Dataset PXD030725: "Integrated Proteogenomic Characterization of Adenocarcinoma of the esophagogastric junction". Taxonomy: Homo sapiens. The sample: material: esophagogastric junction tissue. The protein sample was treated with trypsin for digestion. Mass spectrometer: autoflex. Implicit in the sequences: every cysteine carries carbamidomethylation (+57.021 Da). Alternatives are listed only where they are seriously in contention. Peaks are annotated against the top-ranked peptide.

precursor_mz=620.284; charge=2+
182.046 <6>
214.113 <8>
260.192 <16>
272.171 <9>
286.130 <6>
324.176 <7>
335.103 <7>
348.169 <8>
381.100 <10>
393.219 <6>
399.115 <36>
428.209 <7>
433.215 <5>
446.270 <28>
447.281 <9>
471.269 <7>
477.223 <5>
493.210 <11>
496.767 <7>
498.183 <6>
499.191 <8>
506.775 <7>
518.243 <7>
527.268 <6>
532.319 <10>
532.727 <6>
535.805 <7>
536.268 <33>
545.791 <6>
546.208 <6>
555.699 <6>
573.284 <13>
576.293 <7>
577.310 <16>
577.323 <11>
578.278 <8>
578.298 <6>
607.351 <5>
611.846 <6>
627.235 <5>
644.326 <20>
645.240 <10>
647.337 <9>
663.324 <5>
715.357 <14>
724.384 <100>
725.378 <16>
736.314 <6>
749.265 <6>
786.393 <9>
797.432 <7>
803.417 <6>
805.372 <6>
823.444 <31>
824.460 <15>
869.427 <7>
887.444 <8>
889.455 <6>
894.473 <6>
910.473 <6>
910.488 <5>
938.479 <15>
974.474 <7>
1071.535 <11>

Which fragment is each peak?
260.192  y2
399.115  b4-H2O
446.270  y3
493.210  internal-DVFM
498.183  b5-H2O
577.323  y4
578.278  internal-FMWL
645.240  b6-H2O
724.384  y5
823.444  y6
938.479  y7

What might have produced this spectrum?
1) EDGDVFMWLK (firm, 99%)

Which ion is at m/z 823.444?
The peak at m/z 823.444 belongs to y6, i.e. the last 6 residues (VFMWLK), charge 1+.

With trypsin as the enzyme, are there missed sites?
Missed cleavages: none.

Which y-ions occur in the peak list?
y2, y3, y4, y5, y6 and y7.

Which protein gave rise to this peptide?
Protein sel-1 homolog 3 (SEL1L3, Q68CR1), residues 672 to 681.